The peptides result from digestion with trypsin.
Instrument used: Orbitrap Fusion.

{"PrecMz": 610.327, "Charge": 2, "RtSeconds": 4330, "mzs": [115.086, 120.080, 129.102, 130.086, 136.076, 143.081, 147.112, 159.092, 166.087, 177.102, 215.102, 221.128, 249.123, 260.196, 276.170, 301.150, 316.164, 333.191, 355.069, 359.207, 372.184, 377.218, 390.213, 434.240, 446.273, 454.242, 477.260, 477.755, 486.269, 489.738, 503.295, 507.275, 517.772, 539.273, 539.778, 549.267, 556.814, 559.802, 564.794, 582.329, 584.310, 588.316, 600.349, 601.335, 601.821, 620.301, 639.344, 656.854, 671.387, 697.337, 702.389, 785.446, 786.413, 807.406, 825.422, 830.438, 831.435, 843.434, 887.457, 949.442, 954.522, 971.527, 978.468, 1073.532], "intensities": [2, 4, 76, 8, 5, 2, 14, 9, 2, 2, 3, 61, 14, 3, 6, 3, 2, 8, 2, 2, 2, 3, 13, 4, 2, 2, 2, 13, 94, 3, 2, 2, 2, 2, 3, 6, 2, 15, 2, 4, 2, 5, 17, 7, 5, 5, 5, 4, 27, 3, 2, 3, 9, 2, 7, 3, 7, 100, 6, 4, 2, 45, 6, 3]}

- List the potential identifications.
  TFKGDAPLGWK
How sure: confident

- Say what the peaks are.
  147.112: y1 | 333.191: y2 | 390.213: y3 | 503.295: y4 | 600.349: y5 | 671.387: y6 | 786.413: y7 | 843.434: y8 | 971.527: y9 | 486.269: y9(2+) | 559.802: y10(2+) | 249.123: b2 | 377.218: b3 | 434.240: b4 | 549.267: b5 | 620.301: b6 | 830.438: b8 | 887.457: b9 | 1073.532: b10 | 129.102: y1-H2O | 130.086: y1-NH3 | 316.164: y2-NH3 | 825.422: y8-H2O | 477.260: y9-H2O(2+) | 477.755: y9-NH3(2+) | 359.207: b3-H2O | 221.128: a2 | 276.170: int FK | 301.150: int KGD | 372.184: int KGDA | 454.242: int PLGW | 120.080: Imm-F | 159.092: Imm-W

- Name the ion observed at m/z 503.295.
  You are looking at y4 at m/z 503.295, which corresponds to the last 4 residues (LGWK), charge 1+.

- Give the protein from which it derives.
  Rubrerythrin (ABID13_001890, A0A3E2VDS5, Enterocloster citroniae), residues 135 to 145 (other genes whose proteins hold it: 1).